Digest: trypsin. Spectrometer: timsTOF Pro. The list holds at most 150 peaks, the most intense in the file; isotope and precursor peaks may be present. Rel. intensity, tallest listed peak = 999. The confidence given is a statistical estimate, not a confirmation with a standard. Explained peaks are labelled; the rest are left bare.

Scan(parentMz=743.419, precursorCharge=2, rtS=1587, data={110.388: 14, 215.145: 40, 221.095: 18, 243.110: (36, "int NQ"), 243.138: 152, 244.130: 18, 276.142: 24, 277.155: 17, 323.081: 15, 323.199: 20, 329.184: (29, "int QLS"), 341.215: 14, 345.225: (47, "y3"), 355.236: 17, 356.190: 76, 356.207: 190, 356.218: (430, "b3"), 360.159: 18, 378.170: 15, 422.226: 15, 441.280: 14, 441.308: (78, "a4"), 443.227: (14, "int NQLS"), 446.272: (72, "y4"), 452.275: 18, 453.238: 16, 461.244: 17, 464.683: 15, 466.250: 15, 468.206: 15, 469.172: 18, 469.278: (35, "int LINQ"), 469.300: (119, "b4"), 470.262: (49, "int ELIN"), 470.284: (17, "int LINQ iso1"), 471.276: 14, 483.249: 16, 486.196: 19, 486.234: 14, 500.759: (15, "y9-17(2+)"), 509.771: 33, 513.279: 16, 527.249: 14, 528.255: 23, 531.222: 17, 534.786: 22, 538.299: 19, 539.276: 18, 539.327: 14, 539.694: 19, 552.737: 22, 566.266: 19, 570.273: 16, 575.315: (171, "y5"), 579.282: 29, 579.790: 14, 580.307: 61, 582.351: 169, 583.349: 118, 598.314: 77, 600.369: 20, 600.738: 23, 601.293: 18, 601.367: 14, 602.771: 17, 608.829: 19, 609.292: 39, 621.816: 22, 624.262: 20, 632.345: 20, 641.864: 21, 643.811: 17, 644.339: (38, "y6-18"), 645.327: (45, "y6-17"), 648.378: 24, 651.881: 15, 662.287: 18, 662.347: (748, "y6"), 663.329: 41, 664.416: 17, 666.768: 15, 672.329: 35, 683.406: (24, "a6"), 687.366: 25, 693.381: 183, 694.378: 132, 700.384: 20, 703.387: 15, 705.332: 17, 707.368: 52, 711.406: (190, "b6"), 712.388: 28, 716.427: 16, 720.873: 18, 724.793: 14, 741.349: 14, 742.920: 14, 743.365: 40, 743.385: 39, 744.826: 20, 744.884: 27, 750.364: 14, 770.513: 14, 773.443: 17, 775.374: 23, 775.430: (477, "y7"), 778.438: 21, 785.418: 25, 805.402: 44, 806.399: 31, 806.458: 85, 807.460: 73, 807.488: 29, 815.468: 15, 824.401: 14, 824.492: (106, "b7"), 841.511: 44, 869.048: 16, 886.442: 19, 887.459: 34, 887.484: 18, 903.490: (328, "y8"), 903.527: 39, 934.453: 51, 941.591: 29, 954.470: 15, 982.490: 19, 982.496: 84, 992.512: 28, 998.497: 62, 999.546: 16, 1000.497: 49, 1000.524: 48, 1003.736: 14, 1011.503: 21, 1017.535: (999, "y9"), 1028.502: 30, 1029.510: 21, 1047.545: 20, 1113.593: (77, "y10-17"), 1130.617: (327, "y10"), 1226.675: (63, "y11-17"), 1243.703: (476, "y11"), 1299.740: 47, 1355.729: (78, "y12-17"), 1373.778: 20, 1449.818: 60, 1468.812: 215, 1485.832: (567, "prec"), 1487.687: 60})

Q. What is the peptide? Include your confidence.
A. IELINQLSETGLR, probability 0.99

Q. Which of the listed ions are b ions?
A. b3, b4, b6 and b7.

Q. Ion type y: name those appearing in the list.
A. y3, y4, y5, y6, y7, y8, y9, y10 and y11.

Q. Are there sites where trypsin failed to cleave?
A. There are none.

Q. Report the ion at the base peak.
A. The peak at m/z 1017.535 belongs to y9, i.e. the last 9 residues (NQLSETGLR), charge 1+.